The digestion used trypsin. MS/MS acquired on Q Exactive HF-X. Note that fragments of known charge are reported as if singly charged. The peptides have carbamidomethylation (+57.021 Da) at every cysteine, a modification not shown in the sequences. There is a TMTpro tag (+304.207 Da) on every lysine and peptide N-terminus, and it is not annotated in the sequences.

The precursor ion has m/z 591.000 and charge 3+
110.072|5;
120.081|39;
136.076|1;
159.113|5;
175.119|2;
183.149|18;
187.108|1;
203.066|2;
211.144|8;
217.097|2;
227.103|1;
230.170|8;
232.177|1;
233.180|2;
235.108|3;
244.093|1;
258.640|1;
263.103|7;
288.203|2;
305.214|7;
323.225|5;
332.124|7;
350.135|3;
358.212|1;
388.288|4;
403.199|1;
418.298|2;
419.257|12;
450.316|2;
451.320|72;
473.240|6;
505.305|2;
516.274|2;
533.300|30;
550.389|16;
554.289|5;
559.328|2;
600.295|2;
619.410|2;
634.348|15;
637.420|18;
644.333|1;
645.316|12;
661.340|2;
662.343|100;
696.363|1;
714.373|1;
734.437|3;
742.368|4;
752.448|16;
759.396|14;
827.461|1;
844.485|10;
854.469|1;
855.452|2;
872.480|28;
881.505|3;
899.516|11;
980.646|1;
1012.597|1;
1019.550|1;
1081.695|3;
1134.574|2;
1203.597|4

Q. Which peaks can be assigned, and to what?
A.
120.081 imm F
159.113 internal-SV-CO
183.149 internal-PI-CO
187.108 internal-SV
203.066 internal-DS
211.144 internal-PI
227.103 internal-EP
235.108 internal-FD-CO
244.093 internal-NE
263.103 internal-FD
305.214 tag ion
332.124 internal-FDS-H2O
350.135 internal-FDS
358.212 internal-PIF
419.257 b1
451.320 y1
473.240 internal-PIFD
505.305 a2
516.274 b2-NH3
533.300 b2
550.389 y2
619.410 y3-H2O
634.348 a3
637.420 y3
644.333 b3-H2O
645.316 b3-NH3
662.343 b3
734.437 y4-H2O
742.368 b4-NH3
752.448 y4
759.396 b4
844.485 a5
854.469 b5-H2O
855.452 b5-NH3
872.480 b5
881.505 y5-H2O
899.516 y5
1012.597 y6
1019.550 b6
1134.574 b7
1203.597 b8-H2O

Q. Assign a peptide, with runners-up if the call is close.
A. NNEPIFDSVK
Confidence in the match: confident, 99%
Also possible: none